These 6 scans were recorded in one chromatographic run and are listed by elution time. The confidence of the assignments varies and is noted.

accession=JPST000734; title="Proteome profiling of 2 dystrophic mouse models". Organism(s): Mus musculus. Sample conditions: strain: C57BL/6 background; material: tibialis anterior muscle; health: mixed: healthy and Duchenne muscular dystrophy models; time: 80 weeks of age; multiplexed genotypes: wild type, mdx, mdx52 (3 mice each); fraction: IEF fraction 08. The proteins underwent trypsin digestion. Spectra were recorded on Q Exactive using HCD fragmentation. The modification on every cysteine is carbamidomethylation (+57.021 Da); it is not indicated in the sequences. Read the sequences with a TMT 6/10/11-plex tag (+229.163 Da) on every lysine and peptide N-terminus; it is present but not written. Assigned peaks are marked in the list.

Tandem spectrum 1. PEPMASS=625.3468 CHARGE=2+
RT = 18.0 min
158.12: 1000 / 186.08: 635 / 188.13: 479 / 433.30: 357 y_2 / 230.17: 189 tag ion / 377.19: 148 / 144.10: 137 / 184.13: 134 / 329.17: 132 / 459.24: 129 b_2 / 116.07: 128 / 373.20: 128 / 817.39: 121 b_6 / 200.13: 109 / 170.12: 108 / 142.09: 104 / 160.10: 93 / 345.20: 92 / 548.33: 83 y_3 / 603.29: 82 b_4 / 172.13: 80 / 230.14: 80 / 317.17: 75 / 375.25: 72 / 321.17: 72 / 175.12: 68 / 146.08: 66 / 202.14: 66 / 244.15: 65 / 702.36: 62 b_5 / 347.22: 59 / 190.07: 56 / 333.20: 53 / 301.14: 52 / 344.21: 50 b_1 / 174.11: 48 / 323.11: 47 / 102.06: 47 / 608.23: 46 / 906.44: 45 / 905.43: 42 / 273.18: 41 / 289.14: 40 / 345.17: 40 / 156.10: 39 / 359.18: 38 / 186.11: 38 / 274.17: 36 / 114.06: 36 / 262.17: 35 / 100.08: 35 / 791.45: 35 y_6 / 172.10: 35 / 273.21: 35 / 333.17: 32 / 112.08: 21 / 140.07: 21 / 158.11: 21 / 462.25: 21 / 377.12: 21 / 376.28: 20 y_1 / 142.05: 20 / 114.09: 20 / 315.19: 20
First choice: NDGSVN(+0.98)GK [likely]

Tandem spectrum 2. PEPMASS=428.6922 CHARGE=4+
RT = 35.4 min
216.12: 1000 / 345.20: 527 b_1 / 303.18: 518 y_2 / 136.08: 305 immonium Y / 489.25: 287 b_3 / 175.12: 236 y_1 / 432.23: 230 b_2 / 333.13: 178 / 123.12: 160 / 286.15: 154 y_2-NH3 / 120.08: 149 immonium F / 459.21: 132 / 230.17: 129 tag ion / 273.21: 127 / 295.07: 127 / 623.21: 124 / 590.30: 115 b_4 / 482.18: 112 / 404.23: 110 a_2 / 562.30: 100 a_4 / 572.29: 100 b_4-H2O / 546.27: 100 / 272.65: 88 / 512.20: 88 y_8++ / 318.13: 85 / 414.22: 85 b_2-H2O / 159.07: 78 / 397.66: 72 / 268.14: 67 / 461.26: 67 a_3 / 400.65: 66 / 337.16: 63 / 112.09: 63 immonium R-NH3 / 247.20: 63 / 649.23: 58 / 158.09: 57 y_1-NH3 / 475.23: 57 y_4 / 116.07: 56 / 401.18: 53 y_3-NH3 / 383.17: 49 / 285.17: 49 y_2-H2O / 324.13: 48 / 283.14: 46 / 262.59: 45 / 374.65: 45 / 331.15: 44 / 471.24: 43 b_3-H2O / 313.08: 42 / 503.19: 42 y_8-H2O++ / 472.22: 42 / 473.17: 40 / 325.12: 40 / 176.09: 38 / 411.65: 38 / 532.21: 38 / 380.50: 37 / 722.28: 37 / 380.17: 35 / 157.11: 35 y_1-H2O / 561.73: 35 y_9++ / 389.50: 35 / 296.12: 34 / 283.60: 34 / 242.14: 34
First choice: DSGTVYFEAGDQR with a calcium ion in place of two protons (+37.947 Da) (unlocalised) [probable]

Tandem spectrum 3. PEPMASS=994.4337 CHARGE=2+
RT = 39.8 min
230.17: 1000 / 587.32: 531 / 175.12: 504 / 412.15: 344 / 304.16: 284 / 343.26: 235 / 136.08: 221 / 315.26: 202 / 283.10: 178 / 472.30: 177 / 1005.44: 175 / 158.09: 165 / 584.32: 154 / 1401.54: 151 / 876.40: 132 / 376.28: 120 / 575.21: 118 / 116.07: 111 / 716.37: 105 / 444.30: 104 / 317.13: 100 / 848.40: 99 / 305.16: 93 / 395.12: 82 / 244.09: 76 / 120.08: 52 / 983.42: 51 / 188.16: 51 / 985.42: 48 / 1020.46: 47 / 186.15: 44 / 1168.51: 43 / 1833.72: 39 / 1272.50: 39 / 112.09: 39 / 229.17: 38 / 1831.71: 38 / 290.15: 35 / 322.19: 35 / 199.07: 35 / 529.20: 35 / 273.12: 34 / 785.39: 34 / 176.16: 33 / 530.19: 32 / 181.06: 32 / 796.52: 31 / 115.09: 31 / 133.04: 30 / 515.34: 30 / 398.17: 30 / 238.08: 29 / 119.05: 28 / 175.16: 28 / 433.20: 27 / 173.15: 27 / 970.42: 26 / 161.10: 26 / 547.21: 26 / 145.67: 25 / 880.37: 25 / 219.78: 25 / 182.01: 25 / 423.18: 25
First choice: no peptide assigned

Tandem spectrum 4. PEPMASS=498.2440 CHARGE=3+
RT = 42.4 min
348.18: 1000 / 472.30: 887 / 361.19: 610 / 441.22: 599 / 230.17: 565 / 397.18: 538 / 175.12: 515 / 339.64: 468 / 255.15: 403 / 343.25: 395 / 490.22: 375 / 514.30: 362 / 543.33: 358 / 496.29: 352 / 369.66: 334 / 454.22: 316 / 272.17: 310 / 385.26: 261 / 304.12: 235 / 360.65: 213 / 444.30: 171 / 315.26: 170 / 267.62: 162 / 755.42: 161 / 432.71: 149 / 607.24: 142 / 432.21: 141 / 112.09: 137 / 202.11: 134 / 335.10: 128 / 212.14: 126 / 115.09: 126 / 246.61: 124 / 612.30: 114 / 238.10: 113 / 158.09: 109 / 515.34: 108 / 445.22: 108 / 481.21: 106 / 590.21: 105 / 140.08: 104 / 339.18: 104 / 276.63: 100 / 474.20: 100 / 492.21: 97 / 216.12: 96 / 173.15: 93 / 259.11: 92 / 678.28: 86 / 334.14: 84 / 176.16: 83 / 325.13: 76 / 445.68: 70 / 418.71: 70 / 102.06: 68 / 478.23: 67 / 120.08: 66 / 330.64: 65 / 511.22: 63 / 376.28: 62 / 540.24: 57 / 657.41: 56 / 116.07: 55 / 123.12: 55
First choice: none found

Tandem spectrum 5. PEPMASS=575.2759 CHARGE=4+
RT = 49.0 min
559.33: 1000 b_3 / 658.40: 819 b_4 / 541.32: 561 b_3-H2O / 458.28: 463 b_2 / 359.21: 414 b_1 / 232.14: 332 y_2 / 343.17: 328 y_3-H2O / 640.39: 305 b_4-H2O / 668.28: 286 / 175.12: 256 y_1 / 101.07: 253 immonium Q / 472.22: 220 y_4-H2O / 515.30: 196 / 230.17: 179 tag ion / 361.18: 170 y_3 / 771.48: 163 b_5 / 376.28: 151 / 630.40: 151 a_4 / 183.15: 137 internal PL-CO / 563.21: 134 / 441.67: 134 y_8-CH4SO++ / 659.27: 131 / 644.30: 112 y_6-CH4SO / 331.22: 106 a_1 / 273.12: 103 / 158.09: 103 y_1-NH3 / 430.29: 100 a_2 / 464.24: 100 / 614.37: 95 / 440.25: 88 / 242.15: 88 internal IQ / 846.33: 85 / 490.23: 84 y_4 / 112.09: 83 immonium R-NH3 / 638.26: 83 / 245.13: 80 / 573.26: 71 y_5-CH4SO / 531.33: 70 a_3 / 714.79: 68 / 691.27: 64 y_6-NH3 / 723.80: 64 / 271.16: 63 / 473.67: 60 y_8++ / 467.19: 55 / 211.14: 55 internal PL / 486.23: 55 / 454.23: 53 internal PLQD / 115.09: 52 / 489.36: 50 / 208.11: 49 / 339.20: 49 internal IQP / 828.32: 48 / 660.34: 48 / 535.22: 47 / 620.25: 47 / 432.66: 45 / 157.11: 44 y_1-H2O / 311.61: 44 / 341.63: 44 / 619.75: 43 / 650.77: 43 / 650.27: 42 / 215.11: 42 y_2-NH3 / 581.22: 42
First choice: EVTVIQPLQDAEAM(+15.99)EEGR plus a calcium ion in place of two protons (+37.947 Da), site not determined [probable]

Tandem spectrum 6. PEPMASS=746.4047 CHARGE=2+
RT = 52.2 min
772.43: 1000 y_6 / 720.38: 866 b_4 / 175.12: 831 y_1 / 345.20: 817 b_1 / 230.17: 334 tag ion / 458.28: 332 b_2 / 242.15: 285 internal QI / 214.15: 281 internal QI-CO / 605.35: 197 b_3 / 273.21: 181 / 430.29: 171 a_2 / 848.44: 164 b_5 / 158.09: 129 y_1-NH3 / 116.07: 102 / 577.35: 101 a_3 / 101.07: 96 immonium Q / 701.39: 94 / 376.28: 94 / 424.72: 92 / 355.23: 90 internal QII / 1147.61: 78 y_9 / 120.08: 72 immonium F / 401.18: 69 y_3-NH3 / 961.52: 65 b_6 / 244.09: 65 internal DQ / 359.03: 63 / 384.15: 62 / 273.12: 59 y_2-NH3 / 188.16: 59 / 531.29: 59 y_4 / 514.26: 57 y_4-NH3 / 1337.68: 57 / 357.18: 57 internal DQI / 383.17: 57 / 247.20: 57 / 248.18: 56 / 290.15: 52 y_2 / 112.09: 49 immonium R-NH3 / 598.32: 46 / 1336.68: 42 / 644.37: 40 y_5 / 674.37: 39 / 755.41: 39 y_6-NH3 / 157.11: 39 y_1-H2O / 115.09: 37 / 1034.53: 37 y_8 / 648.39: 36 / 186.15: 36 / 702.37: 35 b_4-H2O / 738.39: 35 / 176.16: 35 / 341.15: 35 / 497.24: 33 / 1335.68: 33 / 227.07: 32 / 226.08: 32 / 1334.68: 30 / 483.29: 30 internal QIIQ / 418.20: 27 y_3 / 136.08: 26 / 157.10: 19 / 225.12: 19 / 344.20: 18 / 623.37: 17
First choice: DLFDQIIQDR [likely]